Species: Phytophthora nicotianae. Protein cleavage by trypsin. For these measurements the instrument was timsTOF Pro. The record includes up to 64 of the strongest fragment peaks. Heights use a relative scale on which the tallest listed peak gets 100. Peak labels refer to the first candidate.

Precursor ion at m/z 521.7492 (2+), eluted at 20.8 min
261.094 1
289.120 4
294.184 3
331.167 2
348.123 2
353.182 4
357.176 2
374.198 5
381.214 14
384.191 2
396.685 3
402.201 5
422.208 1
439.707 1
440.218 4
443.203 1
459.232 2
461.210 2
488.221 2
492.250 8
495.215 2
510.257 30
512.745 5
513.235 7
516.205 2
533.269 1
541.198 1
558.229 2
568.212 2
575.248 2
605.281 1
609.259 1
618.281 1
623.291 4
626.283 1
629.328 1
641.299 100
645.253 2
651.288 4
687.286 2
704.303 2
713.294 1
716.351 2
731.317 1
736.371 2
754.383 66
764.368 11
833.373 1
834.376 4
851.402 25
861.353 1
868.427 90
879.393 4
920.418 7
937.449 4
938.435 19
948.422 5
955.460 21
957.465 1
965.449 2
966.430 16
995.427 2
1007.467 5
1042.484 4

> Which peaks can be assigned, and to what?
294.184: y2 +FK; 381.214: y3 +S; 510.257: y4 +E; 641.299: y5 +M; 754.383: y6 +L; 868.427: y7 +N; 955.460: y8 +S; 289.120: b3 +SSN; 402.201: b4 +L; 492.250: y4-H2O; 623.291: y5-H2O; 736.371: y6-H2O; 851.402: y7-NH3; 937.449: y8-H2O; 938.435: y8-NH3; 384.191: b4-H2O; 645.253: b6-NH3; 512.745: p-H2O(2+); 513.235: p-NH3(2+); 261.094: internal ME; 348.123: internal MES; 461.210: internal LMES; 488.221: internal NLME

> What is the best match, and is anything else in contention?
* SSNLMESFK: near certain, 99%

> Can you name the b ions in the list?
b3 and b4.